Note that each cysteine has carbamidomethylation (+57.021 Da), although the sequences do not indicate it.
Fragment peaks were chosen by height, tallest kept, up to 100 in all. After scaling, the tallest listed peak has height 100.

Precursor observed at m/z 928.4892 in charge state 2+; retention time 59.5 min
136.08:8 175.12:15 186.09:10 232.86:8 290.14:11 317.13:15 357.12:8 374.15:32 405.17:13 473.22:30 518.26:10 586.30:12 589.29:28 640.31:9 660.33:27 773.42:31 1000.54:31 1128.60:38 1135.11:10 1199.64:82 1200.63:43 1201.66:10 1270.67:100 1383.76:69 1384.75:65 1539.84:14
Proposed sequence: NAMGVLAAQNILAALDDR
Assignment confidence: 99%
PTMs: none | Chemical formula: C78H134N24O26S | Monoisotopic mass: 1854.9622 Da | Precursor error: +0.9 ppm | Intensity explained: 80% | Bond coverage: 15 of 17 | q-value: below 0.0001 | Taxon: Nezara viridula
Annotated peaks:
175.12 → y1
290.14 → y2
405.17 → y3
518.26 → y4
589.29 → y5
660.33 → y6
773.42 → y7
1000.54 → y9
1128.60 → y10
1199.64 → y11
1270.67 → y12
1383.76 → y13
1539.84 → y15
186.09 → b2
317.13 → b3
374.15 → b4
473.22 → b5
586.30 → b6
357.12 → b4-NH3
640.31 → b7-NH3

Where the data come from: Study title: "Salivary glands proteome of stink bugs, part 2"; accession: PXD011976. In terms of species, the sample is from Nezara viridula. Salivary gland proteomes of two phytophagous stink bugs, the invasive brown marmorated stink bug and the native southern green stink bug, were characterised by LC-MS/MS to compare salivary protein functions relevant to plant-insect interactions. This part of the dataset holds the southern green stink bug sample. Recorded for this sample: material: salivary glands; sex and stage: mature female; extract: soluble protein extract, trypsin digest. The protease used was trypsin. MS/MS acquired on Q Exactive Plus.